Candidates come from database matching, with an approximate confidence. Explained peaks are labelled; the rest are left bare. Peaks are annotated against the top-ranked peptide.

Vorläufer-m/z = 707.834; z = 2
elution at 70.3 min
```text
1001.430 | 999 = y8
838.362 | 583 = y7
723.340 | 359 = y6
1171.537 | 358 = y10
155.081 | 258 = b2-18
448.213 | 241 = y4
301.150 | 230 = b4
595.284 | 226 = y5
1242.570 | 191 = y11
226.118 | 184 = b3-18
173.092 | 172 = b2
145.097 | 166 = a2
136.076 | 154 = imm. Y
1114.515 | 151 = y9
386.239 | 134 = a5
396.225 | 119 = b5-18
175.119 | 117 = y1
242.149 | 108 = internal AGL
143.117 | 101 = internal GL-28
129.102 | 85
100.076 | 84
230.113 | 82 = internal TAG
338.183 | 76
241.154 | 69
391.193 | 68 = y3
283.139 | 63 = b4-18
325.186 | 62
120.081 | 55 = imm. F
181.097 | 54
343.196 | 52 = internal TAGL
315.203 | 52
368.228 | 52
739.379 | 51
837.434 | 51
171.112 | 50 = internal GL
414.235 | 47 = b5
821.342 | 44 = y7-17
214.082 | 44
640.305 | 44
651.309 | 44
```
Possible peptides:
* ATAGLYDQFGSER (high)
Molecular formula: C61H91N17O22; Bond coverage: 10 of 12; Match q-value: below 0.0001; Protein match: Branched-chain alpha-keto acid dehydrogenase E1 subunit (BATR1942_10325, A0ABM5LYK0); Location: 40-52; Neutral mass: 1413.653 Da; Order not fixed by the main ion series: A1-T2, S11-E12

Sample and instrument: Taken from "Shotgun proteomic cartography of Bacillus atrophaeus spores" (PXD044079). Organism of origin: Bacillus atrophaeus ATCC 9372. Sample conditions: strain: ATCC 9372; material: spores; extract: SDS-PAGE single band, trypsin digest. Digestion: trypsin. The spectra were recorded on Q Exactive HF.